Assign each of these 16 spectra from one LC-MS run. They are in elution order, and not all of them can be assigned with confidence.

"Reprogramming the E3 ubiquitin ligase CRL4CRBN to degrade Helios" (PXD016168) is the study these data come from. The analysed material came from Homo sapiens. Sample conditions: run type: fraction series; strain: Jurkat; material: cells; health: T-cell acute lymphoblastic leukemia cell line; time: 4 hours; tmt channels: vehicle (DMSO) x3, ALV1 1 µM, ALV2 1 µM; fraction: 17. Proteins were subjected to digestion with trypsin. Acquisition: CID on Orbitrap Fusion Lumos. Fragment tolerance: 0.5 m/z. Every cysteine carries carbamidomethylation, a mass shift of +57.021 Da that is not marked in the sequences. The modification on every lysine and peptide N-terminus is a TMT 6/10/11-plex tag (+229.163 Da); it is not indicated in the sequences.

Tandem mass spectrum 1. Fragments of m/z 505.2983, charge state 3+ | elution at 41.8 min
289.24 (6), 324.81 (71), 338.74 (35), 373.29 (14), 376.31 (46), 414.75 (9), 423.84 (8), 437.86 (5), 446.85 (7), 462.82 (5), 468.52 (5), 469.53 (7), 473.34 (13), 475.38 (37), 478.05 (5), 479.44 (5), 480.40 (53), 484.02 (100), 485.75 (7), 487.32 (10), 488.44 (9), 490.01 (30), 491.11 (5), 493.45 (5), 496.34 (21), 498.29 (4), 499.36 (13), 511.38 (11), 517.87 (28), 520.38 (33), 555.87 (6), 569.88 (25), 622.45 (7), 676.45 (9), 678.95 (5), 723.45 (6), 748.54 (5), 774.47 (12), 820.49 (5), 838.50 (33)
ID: IHPVS[Formyl]TM[Oxidation]VK
Est. probability: 85%
Competing matches: IHPVST[Formyl]M[Oxidation]VK - 5%
The site of the modification is ambiguous.
Modifications: formylation on S5 and oxidation on M7 | Chemical formula: C62[13C]8H118N14[15N]2O18S | Calculated mass: 1512.8740 Da | Error: -0.6 ppm | Explained intensity: 51% | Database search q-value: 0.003 | Source protein: L-lactate dehydrogenase B chain (LDHB, P07195)
Assigned peaks, taking the likeliest candidate:
- 480.40: b2
- 376.31: y1
- 475.38: y2
- 338.74: b4++
- 838.50: y5
- 520.38: b7++
- 517.87: y7++
- 569.88: b8++
- 499.36: precursor-H2O+++
- 511.38: b7-H2O++
- 676.45: b4
- 446.85: b6++
- 622.45: y3
- 469.53: y6++
- 289.24: b3++
- 723.45: y4
- 437.86: b6-H2O++
- 820.49: y5-H2O

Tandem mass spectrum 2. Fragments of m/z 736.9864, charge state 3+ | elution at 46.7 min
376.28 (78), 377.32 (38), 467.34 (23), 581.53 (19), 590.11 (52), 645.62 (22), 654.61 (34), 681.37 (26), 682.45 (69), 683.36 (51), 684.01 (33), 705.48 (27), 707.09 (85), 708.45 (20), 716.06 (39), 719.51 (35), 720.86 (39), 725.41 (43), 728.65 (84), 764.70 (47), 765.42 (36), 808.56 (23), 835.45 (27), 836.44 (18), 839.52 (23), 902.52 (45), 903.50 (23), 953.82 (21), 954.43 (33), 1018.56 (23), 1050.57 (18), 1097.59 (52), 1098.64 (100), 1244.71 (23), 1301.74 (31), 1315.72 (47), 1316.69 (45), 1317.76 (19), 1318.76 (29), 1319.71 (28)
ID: WCN[Deamidated]SGSQEEGYSQYQR
Est. probability: 55%
Competing matches: WCNSGSQ[Deamidated]EEGYSQYQR - 20%; anything else - 25%
The site of the modification is ambiguous.
Assigned peaks, taking the likeliest candidate:
- 590.11: b8++
- 764.70: b11++
- 654.61: b9++
- 835.45: b5
- 681.37: y5
- 808.56: b12++ or y14-H2O++
- 645.62: b9-H2O++
- 953.82: b14++
- 581.53: b8-H2O++
- 836.44: b5 iso1
- 1050.57: b7

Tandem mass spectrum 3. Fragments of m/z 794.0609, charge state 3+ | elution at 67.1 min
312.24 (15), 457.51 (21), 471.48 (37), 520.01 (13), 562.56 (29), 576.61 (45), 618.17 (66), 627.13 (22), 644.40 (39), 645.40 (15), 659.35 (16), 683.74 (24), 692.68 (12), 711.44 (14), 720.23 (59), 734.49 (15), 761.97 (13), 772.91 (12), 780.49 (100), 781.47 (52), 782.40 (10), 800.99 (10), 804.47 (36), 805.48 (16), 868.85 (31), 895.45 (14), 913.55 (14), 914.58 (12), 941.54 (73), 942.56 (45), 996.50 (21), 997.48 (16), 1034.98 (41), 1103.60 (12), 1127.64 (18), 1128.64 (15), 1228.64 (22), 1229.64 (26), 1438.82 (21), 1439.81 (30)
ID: ATLECHPLTMTDPIEEHR picked at isotope +1
Est. probability: 99%
Modifications: only the fixed ones | Chemical formula: C98[13C]4H164N27[15N]O33S2 | Calculated mass: 2378.1562 Da | Explained intensity: 78% | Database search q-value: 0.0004 | Source protein: Kinesin-like protein KIF2C (KIF2C, Q99661)
Assigned peaks:
- 780.49: y6
- 941.54: b6
- 618.17: b9-H2O++
- 720.23: y12++
- 781.47: y6 iso1
- 576.61: b8++
- 942.56: b6 iso1
- 1034.98: b16++
- 644.40: b4
- 471.48: b6++
- 804.47: b5
- 868.85: y14++
- 1228.64: y10
- 627.13: b9++
- 1438.82: y12
- 996.50: y8
- 1127.64: y9
- 997.48: y8 iso1
- 805.48: b5 iso1
- 312.24: y2
- 1128.64: y9 iso1
- 645.40: b4 iso1
- 895.45: y7
- 913.55: a6
- 520.01: b7++
- 692.68: b10++

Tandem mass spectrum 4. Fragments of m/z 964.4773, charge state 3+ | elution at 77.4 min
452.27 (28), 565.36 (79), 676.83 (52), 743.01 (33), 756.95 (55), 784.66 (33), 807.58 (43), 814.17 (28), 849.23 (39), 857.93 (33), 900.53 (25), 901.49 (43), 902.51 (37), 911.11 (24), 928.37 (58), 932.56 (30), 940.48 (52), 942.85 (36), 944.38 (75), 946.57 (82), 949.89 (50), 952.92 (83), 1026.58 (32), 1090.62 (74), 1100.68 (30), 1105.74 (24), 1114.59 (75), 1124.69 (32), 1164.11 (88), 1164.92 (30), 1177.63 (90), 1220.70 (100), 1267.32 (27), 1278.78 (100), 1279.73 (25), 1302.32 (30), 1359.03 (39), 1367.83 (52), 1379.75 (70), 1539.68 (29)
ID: ERPTPSLNNNCTTSED[Dehydrated]SLVLYNR
Est. probability: 50%
Competing matches: ERPTPSLNNNCTTSEDS[Dehydrated]LVLYNR - 25%; ERPTPSLNNNCTTSE[Dehydrated]DSLVLYNR - 10%; anything else - 15%
The site of the modification is ambiguous.
Source protein: Bifunctional glutamate/proline--tRNA ligase (EPRS1, P07814)
Assigned peaks, taking the likeliest candidate:
- 1278.78: y11
- 1220.70: b20++ or b9-H2O
- 1177.63: y10
- 1164.11: b19++
- 565.36: y4
- 1114.59: b18++
- 1090.62: y9
- 1379.75: y12
- 756.95: b11++
- 676.83: b10++
- 901.49: b14++
- 807.58: b12++
- 1359.03: b22++
- 857.93: b13++
- 1124.69: b8
- 932.56: y16-H2O++
- 1302.32: b21++
- 1539.68: y13
- 452.27: y3
- 1267.32: y22++
- 1279.73: y11 iso1
- 1105.74: b18-H2O++

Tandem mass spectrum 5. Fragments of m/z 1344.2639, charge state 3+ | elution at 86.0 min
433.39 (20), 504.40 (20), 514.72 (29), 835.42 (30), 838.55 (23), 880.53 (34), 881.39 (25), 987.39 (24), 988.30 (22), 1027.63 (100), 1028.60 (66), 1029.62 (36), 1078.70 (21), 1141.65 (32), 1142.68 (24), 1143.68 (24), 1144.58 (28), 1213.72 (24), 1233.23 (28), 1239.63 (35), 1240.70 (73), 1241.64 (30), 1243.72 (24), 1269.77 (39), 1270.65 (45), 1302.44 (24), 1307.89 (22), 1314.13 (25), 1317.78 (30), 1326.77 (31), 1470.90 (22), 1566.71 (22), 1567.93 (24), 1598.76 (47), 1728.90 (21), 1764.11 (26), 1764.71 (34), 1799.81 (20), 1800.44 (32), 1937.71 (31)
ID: AICTCPSGYTGPACSQDVDECSLGAN[Deamidated]PCEHAGK picked at isotope +2
Est. probability: 90%
Modifications: deamidation on N26 | Chemical formula: C158[13C]8H260N44[15N]2O60S5 | Calculated mass: 4027.7521 Da | Explained intensity: 34% | Source protein: Neurogenic locus notch homolog protein 1 (NOTCH1, P46531)
Assigned peaks:
- 1027.63: y7
- 1270.65: y10
- 1239.63: b9
- 880.53: y14++
- 835.42: b5
- 514.72: y7++
- 1243.72: y32+++
- 987.39: y16++
- 1213.72: y9
- 1470.90: y12
- 1307.89: y22-H2O++
- 504.40: y3
- 433.39: y2

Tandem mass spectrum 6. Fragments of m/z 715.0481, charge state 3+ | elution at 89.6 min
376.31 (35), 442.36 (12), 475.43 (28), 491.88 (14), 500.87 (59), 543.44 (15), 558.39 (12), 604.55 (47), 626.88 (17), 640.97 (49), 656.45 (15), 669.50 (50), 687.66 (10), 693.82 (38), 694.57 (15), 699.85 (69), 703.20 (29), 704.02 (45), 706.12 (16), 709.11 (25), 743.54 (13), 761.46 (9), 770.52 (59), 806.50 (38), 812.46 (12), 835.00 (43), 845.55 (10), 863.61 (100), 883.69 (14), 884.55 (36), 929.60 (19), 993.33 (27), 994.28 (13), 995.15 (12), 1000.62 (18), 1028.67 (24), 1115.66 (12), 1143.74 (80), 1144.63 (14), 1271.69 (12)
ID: EALLSS[Formyl]AVDHGSDEVK
Est. probability: 65%
Competing matches: EALLS[Formyl]SAVDHGSDEVK - 15%; anything else - 20%
The site of the modification is ambiguous.
Assigned peaks, taking the likeliest candidate:
- 863.61: y6
- 1143.74: b9
- 500.87: y7++
- 770.52: b13++
- 669.50: b11++
- 640.97: b10++
- 604.55: y3
- 704.02: b12-H2O++
- 835.00: b14++
- 806.50: y5
- 884.55: b15++
- 376.31: y1
- 475.43: y2
- 709.11: precursor-H2O+++
- 1028.67: b8
- 929.60: b7
- 1000.62: y7
- 543.44: b3
- 656.45: b4
- 1144.63: b9 iso1
- 743.54: b5
- 1115.66: y8
- 558.39: y8++
- 845.55: y6-H2O
- 761.46: b13-H2O++

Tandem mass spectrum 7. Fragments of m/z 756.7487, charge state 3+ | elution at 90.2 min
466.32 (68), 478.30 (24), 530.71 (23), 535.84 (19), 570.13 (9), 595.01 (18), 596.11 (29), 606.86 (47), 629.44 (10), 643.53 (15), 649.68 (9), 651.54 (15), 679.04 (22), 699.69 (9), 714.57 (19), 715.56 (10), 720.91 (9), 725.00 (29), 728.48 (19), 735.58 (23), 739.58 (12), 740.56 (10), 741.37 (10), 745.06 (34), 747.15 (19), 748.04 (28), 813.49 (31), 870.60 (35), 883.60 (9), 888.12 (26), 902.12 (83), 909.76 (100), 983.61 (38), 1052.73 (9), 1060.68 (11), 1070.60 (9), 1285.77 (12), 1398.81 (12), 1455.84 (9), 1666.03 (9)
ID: LASQGDSIS[Dehydrated]SQLGPIHPPPR
Est. probability: 15%
Competing matches: LASQGD[Dehydrated]SISSQLGPIHPPPR - 10%; LASQGDS[Dehydrated]ISSQLGPIHPPPR - 5%; anything else - 70%
The site of the modification is ambiguous.
Assigned peaks, taking the likeliest candidate:
- 902.12: b16++
- 466.32: y4
- 983.61: y9
- 870.60: y8
- 813.49: y7
- 728.48: b13++
- 535.84: b9++
- 643.53: b11++
- 1285.77: b11
- 1398.81: b12
- 629.44: b4
- 1666.03: b15
- 1070.60: b9
- 1455.84: b13

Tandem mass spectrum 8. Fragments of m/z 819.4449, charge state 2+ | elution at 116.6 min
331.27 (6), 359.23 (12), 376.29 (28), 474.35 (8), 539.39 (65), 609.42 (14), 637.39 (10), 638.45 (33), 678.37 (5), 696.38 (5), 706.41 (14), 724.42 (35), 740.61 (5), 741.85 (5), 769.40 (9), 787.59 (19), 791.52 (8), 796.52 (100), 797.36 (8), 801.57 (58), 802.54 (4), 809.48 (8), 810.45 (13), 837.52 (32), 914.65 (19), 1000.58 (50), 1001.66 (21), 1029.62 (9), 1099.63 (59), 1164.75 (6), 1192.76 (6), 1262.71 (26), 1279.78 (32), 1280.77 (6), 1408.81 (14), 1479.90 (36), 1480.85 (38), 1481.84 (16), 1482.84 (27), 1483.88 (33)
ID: ES[Formyl]YSIYVYK
Est. probability: 75%
Competing matches: ESYS[Formyl]IYVYK - 10%
The site of the modification is ambiguous.
Assigned peaks, taking the likeliest candidate:
- 539.39: y2
- 1099.63: b7
- 801.57: y4
- 1000.58: b6
- 724.42: b4
- 638.45: y3
- 837.52: b5
- 1279.78: y8
- 376.29: y1
- 1262.71: b8
- 1001.66: y6
- 914.65: y5
- 706.41: b4-H2O
- 609.42: a3
- 810.45: precursor-H2O++
- 359.23: b1
- 637.39: b3
- 474.35: b2
- 809.48: a5
- 1164.75: y7
- 331.27: a1
- 1280.77: y8 iso1
- 696.38: a4
- 802.54: y4 iso1

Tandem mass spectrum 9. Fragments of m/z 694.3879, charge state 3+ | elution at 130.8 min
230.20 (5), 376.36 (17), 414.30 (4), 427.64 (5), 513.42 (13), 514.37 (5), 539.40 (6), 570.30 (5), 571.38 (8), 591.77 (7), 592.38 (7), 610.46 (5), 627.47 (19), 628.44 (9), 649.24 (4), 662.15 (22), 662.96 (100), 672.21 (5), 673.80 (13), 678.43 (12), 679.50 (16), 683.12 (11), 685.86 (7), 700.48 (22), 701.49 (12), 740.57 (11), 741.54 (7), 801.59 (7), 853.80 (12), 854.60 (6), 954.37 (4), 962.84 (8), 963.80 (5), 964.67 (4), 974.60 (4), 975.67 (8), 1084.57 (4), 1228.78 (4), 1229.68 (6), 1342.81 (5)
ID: no peptide assigned

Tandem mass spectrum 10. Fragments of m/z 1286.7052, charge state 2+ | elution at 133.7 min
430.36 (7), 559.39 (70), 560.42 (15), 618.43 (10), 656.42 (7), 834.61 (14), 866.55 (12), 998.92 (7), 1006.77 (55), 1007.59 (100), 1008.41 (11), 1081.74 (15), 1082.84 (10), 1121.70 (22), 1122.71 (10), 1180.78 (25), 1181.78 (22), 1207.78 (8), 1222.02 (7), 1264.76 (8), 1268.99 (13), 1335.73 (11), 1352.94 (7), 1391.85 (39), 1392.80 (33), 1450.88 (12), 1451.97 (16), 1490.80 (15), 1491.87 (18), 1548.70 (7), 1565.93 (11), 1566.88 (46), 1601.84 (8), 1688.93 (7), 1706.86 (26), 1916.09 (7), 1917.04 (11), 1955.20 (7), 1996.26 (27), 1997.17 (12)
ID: TVEPPISQVGNVDTASELEK picked at isotope +1
Est. probability: 50%
Competing matches: TVEPPISQVGN[Deamidated]VDTASELEK - 45%; TVEPPISQ[Deamidated]VGNVDTASELEK - 5%
The 1 Da shift has two readings: isotope or deamidation.
Source protein: SR-related and CTD-associated factor 4 (SCAF4, O95104)
Assigned peaks, taking the likeliest candidate:
- 559.39: b3
- 1006.77: y7
- 1391.85: y11
- 1392.80: y11 iso1
- 1180.78: b9
- 1121.70: y8
- 1181.78: b9 iso1
- 1491.87: y12 iso1
- 560.42: b3 iso1
- 1490.80: y12
- 1081.74: b8
- 834.61: y5
- 1450.88: b12
- 866.55: b6
- 1565.93: b13
- 1122.71: y8 iso1
- 1082.84: b8 iso1
- 618.43: y3
- 1601.84: y13-NH3
- 656.42: b4
- 1916.09: y16
- 1688.93: y14-NH3
- 430.36: b2

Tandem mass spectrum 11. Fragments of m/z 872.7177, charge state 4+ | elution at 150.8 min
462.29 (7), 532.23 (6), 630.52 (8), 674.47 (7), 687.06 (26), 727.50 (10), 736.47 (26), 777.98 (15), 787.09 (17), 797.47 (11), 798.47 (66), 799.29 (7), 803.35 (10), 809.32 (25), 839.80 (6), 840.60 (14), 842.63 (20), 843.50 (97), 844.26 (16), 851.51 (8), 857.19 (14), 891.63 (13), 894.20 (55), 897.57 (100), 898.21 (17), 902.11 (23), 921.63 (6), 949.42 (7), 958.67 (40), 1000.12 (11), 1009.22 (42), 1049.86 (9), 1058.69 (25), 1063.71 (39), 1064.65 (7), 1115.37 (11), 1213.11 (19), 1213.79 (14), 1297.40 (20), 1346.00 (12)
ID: TAPVQ[Deamidated]APPAPVIVTETPEPAMTSGVYRPPGAR
Est. probability: 85%
Competing matches: anything else - 15%
Modifications: deamidation on Q5 | Chemical formula: C153[13C]4H252N39[15N]O47S | Calculated mass: 3486.8384 Da | Error: +0.9 ppm | Explained intensity: 79% | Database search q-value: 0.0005 | Source protein: Protein CDV3 homolog (CDV3, Q9UKY7)
Assigned peaks:
- 897.57: y26+++ or y8-H2O
- 843.50: y16++
- 798.47: b6
- 894.20: y17++
- 1009.22: y19++
- 958.67: y18++
- 1063.71: b19++ or b9
- 736.47: b13++
- 687.06: b12++
- 1058.69: y20++
- 809.32: y23+++
- 902.11: b16++
- 1297.40: y25++
- 1213.11: y23++
- 787.09: b14++
- 1346.00: y26++
- 1115.37: y21++
- 1000.12: y19-H2O++
- 727.50: b5
- 851.51: b15++
- 630.52: b11++
- 799.29: b6 iso1
- 949.42: y18-H2O++
- 532.23: b9++

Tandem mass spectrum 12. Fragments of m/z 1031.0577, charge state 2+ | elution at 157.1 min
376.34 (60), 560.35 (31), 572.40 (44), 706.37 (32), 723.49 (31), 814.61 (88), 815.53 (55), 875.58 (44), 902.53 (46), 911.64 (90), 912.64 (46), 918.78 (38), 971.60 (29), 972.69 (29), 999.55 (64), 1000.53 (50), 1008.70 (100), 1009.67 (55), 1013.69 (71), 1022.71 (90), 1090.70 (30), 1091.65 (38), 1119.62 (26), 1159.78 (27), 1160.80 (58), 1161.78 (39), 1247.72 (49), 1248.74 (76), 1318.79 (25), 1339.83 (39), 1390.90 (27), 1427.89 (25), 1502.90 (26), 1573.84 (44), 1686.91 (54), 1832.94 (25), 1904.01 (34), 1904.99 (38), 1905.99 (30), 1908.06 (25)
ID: TGTAYTFFT[Formyl]PNNIK
Est. probability: 35%
Competing matches: anything else - 65%
Assigned peaks:
- 814.61: y5
- 376.34: y1
- 815.53: y5 iso1
- 1247.72: b9
- 723.49: b5
- 560.35: b4
- 1090.70: y7
- 971.60: b7

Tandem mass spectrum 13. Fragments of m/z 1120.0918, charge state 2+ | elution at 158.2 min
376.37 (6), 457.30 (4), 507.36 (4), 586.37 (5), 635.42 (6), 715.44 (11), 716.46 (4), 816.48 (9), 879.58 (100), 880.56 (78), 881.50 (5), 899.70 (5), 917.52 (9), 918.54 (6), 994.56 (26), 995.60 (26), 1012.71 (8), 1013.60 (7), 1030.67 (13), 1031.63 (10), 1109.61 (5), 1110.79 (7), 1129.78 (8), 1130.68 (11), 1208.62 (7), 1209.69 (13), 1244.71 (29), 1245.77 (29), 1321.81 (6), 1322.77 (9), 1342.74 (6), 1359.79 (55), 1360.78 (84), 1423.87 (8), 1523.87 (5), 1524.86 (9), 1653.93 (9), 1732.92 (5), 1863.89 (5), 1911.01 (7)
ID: VQEETTLVDDPFQMK picked at isotope +1
Est. probability: 95%
Competing matches: VQEETTLVDDPFQ[Deamidated]MK - 5%
The 1 Da shift has two readings: isotope or deamidation.
Modifications: only the fixed ones | Chemical formula: C93[13C]8H162N20[15N]2O32S | Calculated mass: 2237.1655 Da | Explained intensity: 54% | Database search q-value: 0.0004 | Source protein: Splicing factor C9orf78 (C9orf78, Q9NZ63)
Assigned peaks, taking the likeliest candidate:
- 879.58: y5
- 1359.79: b10
- 1244.71: b9
- 994.56: y6
- 1030.67: b7
- 715.44: b4
- 1031.63: b7 iso1
- 917.52: b6
- 816.48: b5
- 1129.78: b8
- 1012.71: b7-H2O
- 1208.62: y8
- 1110.79: precursor-H2O++
- 376.37: y1
- 635.42: y3
- 918.54: b6 iso1
- 1342.74: b10-NH3
- 1321.81: y9
- 1109.61: y7
- 1523.87: y11
- 899.70: b6-H2O
- 586.37: b3
- 457.30: b2
- 716.46: b4 iso1
- 507.36: y2

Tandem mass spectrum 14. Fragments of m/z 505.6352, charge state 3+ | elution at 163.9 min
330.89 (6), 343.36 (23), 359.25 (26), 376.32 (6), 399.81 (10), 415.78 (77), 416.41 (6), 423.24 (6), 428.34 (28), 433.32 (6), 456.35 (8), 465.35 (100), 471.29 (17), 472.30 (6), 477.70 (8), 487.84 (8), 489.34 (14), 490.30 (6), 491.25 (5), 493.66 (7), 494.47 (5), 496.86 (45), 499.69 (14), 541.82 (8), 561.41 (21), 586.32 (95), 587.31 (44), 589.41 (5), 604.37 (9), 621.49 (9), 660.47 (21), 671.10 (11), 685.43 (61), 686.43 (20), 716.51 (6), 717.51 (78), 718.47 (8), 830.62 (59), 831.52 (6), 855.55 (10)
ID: FLAVGLVD[Dehydrated]NTVR
Est. probability: 70%
Competing matches: FLAVGLVDNT[Dehydrated]VR - 15%
The site of the modification is ambiguous.
Source protein: Splicing factor 3B subunit 3 (SF3B3, Q15393)
Assigned peaks, taking the likeliest candidate:
- 465.35: b7++
- 586.32: y5
- 717.51: b5
- 415.78: b6++
- 685.43: y6
- 830.62: b6
- 587.31: y5 iso1
- 428.34: y8++
- 359.25: b5++
- 343.36: y6++
- 561.41: b3
- 660.47: b4
- 686.43: y6 iso1
- 471.29: y4-H2O
- 499.69: precursor-H2O+++
- 489.34: y4
- 671.10: b11++
- 399.81: y7++
- 855.55: y8
- 621.49: b10++
- 477.70: y9++
- 456.35: b7-H2O++
- 718.47: b5 iso1
- 831.52: b6 iso1

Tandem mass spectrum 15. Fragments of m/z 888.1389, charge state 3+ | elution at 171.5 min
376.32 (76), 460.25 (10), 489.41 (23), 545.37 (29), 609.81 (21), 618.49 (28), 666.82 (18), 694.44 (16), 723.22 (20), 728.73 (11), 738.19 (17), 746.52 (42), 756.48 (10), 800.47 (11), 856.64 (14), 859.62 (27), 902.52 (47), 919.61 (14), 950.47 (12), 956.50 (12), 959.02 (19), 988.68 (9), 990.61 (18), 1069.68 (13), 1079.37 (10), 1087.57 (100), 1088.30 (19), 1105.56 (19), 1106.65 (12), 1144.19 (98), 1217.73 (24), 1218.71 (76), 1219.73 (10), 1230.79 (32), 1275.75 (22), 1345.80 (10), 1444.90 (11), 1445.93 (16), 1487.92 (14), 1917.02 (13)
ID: APQETYADIGGLDNQ[Deamidated]IQEIK
Est. probability: 80%
Competing matches: APQETYADIGGLDN[Deamidated]QIQEIK - 20%
The site of the modification is ambiguous.
Source protein: 26S proteasome regulatory subunit 4 (PSMC1, P62191)
Assigned peaks, taking the likeliest candidate:
- 1087.57: b18++ or b8-H2O
- 1144.19: b19++
- 1218.71: b9
- 376.32: y1
- 902.52: b15++
- 746.52: y4
- 618.49: y3
- 859.62: y5
- 1217.73: y8
- 489.41: y2
- 1275.75: b10
- 609.81: b9++ or y8++
- 723.22: y11++
- 959.02: b16++
- 1105.56: b8
- 990.61: b7
- 666.82: b11++
- 1445.93: b12
- 694.44: y10++
- 919.61: b6
- 1917.02: b16
- 1106.65: b8 iso1
- 1444.90: y11
- 1219.73: b9 iso1
- 756.48: b5
- 988.68: y6

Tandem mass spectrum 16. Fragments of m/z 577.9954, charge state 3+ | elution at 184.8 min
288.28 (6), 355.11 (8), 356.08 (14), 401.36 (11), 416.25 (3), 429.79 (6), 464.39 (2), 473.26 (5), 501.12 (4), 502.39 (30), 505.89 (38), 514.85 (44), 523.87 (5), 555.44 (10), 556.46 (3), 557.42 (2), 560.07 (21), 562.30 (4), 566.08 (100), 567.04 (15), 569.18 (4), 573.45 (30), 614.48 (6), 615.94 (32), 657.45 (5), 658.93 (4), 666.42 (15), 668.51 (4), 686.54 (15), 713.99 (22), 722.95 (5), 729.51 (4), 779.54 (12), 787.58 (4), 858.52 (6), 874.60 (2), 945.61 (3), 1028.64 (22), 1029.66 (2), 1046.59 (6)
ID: S[Formyl]GVLDESTIATILR
Est. probability: 85%
Competing matches: anything else - 15%
Modifications: formylation on S1 | Chemical formula: C72[13C]4H131N18[15N]O26 | Calculated mass: 1730.9617 Da | Error: +1.5 ppm | Explained intensity: 57% | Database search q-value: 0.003 | Source protein: Serine/threonine-protein kinase OSR1 (OXSR1, O95747)
Assigned peaks:
- 514.85: b8-H2O++
- 615.94: b10++
- 502.39: y4
- 573.45: y5
- 1028.64: b8-H2O
- 713.99: b12-H2O++
- 560.07: y10++
- 686.54: y6
- 779.54: b13++
- 401.36: y3
- 555.44: y5-H2O
- 288.28: y2
- 614.48: b4
- 858.52: b6
- 1046.59: b8
- 722.95: b12++
- 523.87: b8++
- 787.58: y7
- 729.51: b5
- 668.51: y6-H2O
- 945.61: b7
- 464.39: b7-H2O++
- 1029.66: b8-H2O iso1
- 874.60: y8